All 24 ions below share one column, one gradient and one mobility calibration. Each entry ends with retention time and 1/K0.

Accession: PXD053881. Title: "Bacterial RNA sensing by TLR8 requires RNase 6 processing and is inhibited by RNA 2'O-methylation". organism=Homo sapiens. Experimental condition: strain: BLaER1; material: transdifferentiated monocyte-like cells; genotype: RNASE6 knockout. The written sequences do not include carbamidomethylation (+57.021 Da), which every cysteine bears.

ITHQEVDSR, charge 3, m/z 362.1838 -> 1/K0 0.689, RT 3.0 min
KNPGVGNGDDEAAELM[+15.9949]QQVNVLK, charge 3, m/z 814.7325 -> 1/K0 0.922, RT 59.7 min
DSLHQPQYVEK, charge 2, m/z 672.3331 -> 1/K0 0.964, RT 15.2 min
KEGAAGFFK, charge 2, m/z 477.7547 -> 1/K0 0.791, RT 15.4 min
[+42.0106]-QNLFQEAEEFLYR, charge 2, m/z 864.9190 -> 1/K0 1.075, RT 91.6 min
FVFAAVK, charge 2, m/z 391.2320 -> 1/K0 0.725, RT 43.0 min
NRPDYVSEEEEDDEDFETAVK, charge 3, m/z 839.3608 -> 1/K0 0.937, RT 49.1 min
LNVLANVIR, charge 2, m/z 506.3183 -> 1/K0 0.845, RT 63.0 min
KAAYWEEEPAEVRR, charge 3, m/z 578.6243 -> 1/K0 0.855, RT 25.3 min
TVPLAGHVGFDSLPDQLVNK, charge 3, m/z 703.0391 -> 1/K0 0.879, RT 72.3 min
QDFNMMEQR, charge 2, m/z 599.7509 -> 1/K0 0.899, RT 32.6 min
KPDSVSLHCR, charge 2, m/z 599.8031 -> 1/K0 0.901, RT 6.6 min
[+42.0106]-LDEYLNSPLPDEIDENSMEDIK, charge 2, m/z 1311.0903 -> 1/K0 1.314, RT 85.7 min
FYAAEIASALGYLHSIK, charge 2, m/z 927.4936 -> 1/K0 1.263, RT 86.5 min
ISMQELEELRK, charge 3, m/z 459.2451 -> 1/K0 0.738, RT 51.8 min
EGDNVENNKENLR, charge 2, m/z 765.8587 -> 1/K0 0.982, RT 7.5 min
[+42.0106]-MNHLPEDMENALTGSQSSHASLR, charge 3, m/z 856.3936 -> 1/K0 1.100, RT 73.8 min
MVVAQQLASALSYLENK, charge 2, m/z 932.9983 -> 1/K0 1.136, RT 89.8 min
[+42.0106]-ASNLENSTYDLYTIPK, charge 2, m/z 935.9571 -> 1/K0 1.117, RT 68.9 min
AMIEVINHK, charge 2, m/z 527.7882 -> 1/K0 0.860, RT 21.5 min
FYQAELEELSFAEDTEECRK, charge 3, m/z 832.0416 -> 1/K0 1.047, RT 71.1 min
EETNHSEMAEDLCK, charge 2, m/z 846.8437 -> 1/K0 1.042, RT 16.1 min
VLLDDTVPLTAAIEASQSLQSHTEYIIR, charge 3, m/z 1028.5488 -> 1/K0 1.086, RT 90.5 min
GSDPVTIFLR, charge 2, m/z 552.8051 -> 1/K0 0.866, RT 70.3 min